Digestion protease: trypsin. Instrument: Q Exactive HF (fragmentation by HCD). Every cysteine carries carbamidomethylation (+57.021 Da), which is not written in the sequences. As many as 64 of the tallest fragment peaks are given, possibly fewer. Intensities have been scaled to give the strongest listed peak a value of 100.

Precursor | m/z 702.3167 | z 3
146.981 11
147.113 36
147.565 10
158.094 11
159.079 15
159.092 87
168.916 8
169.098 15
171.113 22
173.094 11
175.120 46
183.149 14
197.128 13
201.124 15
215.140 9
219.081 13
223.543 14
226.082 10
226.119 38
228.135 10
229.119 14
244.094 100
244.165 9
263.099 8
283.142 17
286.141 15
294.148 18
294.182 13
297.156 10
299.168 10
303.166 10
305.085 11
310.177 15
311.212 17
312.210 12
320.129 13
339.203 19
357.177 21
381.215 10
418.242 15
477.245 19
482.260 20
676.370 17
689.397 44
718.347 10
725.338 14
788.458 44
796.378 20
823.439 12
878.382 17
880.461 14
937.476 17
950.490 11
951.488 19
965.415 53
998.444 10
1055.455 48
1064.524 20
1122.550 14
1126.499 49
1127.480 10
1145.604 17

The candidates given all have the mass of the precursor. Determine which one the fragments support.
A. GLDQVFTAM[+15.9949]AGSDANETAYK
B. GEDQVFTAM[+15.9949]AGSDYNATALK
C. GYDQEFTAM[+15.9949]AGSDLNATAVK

A
b and y ions matched in the spectrum: 11 for A, 1 for B and 1 for C.

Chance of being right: 0.90
Peak assignments:
y11	1126.499
y10	1055.455
y1	147.113
b2	171.113
internal LDQ	357.177
y7	796.378
y4	482.260
b3	286.141
y2	310.177
y6	725.338
internal TAM[+15.9949]	320.129
y3	381.215
y9	998.444